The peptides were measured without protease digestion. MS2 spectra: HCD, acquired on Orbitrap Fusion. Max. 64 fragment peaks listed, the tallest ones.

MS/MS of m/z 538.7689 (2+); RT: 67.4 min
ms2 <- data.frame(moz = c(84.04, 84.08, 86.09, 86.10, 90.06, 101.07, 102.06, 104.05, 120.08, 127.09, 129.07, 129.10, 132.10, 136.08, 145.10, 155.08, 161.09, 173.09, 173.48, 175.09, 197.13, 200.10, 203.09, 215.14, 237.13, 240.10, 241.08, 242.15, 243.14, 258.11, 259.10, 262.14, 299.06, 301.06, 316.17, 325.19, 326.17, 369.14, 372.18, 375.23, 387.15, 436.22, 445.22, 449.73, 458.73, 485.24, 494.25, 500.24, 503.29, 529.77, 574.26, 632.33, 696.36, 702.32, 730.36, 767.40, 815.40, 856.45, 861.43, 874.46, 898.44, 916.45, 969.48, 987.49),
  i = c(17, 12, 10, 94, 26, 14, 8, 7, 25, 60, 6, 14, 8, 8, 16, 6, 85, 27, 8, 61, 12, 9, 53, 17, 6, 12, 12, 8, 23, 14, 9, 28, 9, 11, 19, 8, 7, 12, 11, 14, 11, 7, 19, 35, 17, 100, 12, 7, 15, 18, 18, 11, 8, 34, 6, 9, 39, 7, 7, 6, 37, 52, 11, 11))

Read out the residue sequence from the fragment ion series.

Precursor neutral mass is 1075.523 Da (m/z 538.7689, charge state 2+).

y ions in order from the C-terminus, measured from water plus a proton (19.018):
y1 90.06: +71.04 = A
y2 161.09: +71.03 = A
y3 262.14: +101.05 = T
y4 375.23: +113.09 = L/I
y5 503.29: +128.06 = Q
y6 632.33: +129.04 = E
y8 874.46: +242.13 = a gap that could be E + L/I, or K + N
Difference between MH+ and the last y ion: 202.07 = a gap that could be A + M, or C + V, or D + S

b ions, from the N-terminus, starting at a proton (1.007):
b2 203.09: +202.08 = a gap that could be A + M, or C + V, or T + T
b3 316.17: +113.08 = L/I
b4 445.22: +129.05 = E
b5 574.26: +129.04 = E
b6 702.32: +128.06 = Q
b7 815.40: +113.08 = L/I
b8 916.45: +101.05 = T
b9 987.49: +71.04 = A
Gap from the last b ion to MH+ - H2O: 71.03 = A

The steps fix [gap 202.08]LEEQLTAA, where a mass stands for residues that they leave open. L = Leu or Ile.

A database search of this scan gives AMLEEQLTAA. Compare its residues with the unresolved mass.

The gap of 202.08 is AM, calculated 202.078.
Calculated mass 1075.522 Da; observed 1075.523 Da.

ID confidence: almost certain, 99%
Ions assigned:
86.10: imm(L/I)
161.09: y2
175.09: a2
203.09: b2
916.45: b8
815.40: b7
898.44: b8-H2O
702.32: b6
262.14: y3
173.09: internal-TA
90.06: y1
243.14: internal-LE
445.22: b4
316.17: b3
529.77: p-H2O++
574.26: b5
215.14: internal-LT
84.04: imm(E-H2O)
145.10: internal-TA-CO
503.29: y5
375.23: y4
101.07: imm(Q)
258.11: internal-EQ
369.14: internal-EEQ-H2O
197.13: internal-LT-H2O
240.10: internal-EQ-H2O
241.08: internal-EE-H2O
987.49: b9
632.33: y6
387.15: internal-EEQ
372.18: internal-LEE
969.48: b9-H2O
259.10: internal-EE
242.15: internal-QL
102.06: imm(E)
856.45: y8-H2O
104.05: imm(M)
500.24: internal-LEEQ
874.46: y8
155.08: internal-TA-H2O